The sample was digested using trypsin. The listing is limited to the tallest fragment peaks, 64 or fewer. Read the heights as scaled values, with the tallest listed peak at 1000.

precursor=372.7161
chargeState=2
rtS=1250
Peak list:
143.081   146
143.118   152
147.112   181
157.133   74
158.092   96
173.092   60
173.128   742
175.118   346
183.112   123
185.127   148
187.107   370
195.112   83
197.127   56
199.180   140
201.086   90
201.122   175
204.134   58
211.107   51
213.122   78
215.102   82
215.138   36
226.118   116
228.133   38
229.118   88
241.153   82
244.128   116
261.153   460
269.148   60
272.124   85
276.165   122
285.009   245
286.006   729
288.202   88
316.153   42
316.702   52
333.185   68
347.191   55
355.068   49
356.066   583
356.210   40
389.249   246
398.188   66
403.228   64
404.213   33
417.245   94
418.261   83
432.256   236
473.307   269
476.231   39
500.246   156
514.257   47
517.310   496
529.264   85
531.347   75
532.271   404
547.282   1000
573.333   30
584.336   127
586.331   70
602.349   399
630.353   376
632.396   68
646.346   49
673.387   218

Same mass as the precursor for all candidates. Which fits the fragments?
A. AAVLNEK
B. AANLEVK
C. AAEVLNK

Option: C; peptide: AAEVLNK.

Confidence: 0.99
What each peak is: b2 = 143.081; y1 = 147.112; a3 = 244.128; y2 = 261.153; b3 = 272.124; y4 = 473.307; y5-H2O = 584.336; y5 = 602.349; y6 = 673.387